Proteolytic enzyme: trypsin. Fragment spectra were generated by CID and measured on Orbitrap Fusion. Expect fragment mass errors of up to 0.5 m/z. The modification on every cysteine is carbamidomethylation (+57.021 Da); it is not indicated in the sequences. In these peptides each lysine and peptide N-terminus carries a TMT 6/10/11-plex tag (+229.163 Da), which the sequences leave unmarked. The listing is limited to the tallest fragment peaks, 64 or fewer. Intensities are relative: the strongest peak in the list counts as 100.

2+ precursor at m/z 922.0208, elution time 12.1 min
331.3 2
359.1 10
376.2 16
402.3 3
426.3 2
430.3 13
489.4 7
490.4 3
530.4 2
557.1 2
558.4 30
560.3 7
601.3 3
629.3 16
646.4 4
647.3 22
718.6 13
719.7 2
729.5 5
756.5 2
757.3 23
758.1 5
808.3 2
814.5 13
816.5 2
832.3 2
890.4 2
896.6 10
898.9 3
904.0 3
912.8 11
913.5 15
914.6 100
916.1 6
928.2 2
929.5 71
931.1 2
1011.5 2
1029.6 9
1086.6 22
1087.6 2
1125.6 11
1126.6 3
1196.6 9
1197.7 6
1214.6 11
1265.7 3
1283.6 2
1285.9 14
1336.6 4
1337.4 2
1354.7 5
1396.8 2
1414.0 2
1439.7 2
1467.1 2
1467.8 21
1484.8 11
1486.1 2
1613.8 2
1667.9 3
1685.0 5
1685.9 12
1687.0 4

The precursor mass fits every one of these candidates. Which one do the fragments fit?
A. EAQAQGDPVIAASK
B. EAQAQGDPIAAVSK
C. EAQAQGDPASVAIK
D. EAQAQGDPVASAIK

D; EAQAQGDPVASAIK. b and y ion matches: 18 for A, 16 for B, 20 for C and 24 for D.

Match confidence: confident, 99%
Identified fragments:
331.3 → a1
359.1 → b1
376.2 → y1
402.3 → a2
430.3 → b2
489.4 → y2
490.4 → y2 M+1
530.4 → a3
558.4 → b3
560.3 → y3
601.3 → a4
629.3 → b4
647.3 → y4
718.6 → y5
719.7 → y5 M+1
729.5 → a5
757.3 → b5
758.1 → b5 M+1
814.5 → b6
896.6 → y7-H2O
914.6 → y7
929.5 → b7
1029.6 → y8
1086.6 → y9
1087.6 → y9 M+1
1125.6 → b9
1126.6 → b9 M+1
1196.6 → b10
1214.6 → y10
1265.7 → b11-H2O
1283.6 → b11
1285.9 → y11
1336.6 → b12-H2O
1354.7 → b12
1396.8 → y12-NH3
1467.8 → b13 or y13-NH3
1484.8 → y13